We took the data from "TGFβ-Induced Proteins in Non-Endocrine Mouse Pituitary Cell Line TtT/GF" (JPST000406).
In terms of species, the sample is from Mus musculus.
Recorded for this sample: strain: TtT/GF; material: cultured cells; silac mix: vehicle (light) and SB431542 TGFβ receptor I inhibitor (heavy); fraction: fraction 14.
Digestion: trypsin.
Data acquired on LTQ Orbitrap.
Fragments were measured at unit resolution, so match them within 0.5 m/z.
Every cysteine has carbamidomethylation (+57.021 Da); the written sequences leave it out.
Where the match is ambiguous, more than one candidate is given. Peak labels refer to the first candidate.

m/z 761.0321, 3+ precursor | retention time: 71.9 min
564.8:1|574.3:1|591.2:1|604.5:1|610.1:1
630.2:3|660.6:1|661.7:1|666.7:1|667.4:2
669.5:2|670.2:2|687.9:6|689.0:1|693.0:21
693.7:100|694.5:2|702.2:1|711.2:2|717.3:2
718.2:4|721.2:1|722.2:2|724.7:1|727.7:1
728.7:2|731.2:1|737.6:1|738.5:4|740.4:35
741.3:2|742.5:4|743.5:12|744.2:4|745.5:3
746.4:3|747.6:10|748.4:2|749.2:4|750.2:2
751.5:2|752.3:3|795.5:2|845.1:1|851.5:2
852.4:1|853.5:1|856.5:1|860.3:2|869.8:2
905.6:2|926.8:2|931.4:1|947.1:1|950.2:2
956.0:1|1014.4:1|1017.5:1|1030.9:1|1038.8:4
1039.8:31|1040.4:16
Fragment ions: 630.2 y6; 693.7 y18+++; 743.5 y7-H2O; 860.3 y8; 1039.8 y18++
Peptide call: TTPEYVFHCQSAVMSATFAK[+6.0201]
Confidence: very high, 99%
Modifications: a heavy SILAC label on K20; Bond coverage: 3 of 19; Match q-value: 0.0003; Source protein: Cytoplasmic dynein 1 intermediate chain 2 (Dync1i2, O88487); Position in protein: 297-316; Organism: Mus musculus; Measured neutral mass: 2280.074 Da; Residues the ladder does not order: P3-A12, V13-M14, S15-K20